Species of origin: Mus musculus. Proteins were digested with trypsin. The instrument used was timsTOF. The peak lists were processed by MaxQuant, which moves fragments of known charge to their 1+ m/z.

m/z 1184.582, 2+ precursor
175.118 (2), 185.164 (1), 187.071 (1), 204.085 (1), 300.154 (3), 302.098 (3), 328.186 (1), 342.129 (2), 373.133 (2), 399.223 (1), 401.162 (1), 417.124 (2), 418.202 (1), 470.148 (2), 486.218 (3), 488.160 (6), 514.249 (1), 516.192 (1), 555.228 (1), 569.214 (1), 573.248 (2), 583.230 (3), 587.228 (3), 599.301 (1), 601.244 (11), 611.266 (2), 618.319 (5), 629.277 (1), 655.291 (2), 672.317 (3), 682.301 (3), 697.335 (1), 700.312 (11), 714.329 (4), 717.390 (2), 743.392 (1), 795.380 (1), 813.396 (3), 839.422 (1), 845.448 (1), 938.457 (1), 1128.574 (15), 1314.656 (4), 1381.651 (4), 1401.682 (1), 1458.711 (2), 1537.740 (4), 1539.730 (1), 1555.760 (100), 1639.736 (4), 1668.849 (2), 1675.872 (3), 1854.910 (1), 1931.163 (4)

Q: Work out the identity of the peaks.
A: 175.118 y1 +R, 418.202 y3 +QD, 618.319 y5 +SL, 717.390 y6 +V, 845.448 y7 +Q, 1128.574 y9 +PW, 1314.656 y10 +W, 1401.682 y11 +S, 1458.711 y12 +G, 1555.760 y13 +P, 1668.849 y14 +I, 1854.910 y16 +DA, 328.186 b3 +IVN[Deamidated], 514.249 b5 +GE, 629.277 b6 +D, 700.312 b7 +A, 813.396 b8 +I, 1537.740 y13-H2O, 611.266 b6-H2O, 682.301 b7-H2O, 795.380 b8-H2O, 185.164 a2, 672.317 a7, 187.071 internal GE, 300.154 internal DAI, 302.098 internal N[Deamidated]GE, 373.133 internal GEDA, 417.124 internal N[Deamidated]GED

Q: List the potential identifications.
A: IVN[Deamidated]GEDAIPGSWPWQVSLQDR
Estimated confidence: very likely, 95%

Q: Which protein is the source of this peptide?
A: Chymotrypsinogen B (Ctrb1, Q9CR35), residues 34 to 54.

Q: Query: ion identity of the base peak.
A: The signal at m/z 1555.760 is annotated y13: the last 13 residues (PGSWPWQVSLQDR), charge 1+.

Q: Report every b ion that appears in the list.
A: b3, b5, b6, b7 and b8.

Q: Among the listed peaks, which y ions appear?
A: y1, y3, y5, y6, y7, y9, y10, y11, y12, y13, y14 and y16.